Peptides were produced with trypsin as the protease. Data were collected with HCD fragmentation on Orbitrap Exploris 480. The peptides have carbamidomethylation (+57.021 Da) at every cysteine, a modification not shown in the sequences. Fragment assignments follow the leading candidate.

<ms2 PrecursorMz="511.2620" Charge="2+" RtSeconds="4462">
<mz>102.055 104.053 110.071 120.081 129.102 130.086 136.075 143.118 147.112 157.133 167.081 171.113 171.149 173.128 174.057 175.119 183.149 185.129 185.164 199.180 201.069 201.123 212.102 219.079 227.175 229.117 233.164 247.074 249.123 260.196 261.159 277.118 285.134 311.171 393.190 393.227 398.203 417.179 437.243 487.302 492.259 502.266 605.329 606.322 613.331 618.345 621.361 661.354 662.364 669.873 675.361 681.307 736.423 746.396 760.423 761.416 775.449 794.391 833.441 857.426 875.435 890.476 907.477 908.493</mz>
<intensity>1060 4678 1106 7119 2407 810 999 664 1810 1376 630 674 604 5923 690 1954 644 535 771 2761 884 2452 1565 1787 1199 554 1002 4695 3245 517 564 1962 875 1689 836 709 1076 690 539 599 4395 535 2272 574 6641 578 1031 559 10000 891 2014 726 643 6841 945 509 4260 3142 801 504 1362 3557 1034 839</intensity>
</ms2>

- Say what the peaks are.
  y1 +R at 175.119 | y3 +SM at 393.190 | y4 +V at 492.259 | y6 +GI at 662.364 | y7 +I at 775.449 | y8 +D at 890.476 | b2 +MD at 247.074 | b4 +IG at 417.179 | a2 at 219.079 | imm. M at 104.053

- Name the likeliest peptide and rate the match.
  1) MDIGIVSMR (99%)

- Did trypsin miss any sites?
  No.

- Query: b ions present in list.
  b2 and b4.

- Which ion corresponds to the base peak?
  The peak at m/z 662.364 comes from y6, that is, the last 6 residues (GIVSMR), charge 1+.

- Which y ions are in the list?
  y1, y3, y4, y6, y7 and y8.